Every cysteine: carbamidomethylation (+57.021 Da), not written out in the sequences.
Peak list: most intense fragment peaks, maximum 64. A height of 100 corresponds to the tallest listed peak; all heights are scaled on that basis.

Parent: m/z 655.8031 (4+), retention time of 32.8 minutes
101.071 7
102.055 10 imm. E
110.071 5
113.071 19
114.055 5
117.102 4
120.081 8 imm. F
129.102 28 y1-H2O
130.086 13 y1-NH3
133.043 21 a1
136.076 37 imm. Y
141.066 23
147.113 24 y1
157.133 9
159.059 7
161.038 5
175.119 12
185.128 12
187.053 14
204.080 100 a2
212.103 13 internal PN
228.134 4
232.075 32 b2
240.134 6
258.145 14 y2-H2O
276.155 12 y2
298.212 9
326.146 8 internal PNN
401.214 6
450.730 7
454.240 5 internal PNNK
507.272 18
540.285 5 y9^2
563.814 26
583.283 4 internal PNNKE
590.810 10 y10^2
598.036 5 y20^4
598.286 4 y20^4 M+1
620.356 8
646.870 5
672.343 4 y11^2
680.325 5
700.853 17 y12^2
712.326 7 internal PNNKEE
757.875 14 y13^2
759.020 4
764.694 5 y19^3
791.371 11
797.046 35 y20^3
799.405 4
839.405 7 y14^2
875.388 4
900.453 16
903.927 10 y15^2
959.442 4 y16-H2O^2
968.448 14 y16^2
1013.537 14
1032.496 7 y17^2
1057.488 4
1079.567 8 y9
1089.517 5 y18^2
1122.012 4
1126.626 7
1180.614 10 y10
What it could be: {"CAPNNKEEYNGYTGAFRCLVEK": "secure, 99%"}
Molecular formula: C112H170N32O37S2
Calculated monoisotopic mass: 2619.1846 Da
Precursor mass error: -0.5 ppm
Backbone bonds with an ion: 14 of 21
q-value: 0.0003
Observed mass: 2619.183 Da

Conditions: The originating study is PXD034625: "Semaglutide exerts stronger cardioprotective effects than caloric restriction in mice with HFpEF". The sample derives from Mus musculus. Conditions of this sample: material: blood plasma. Proteolysis: trypsin. Fragmented by HCD.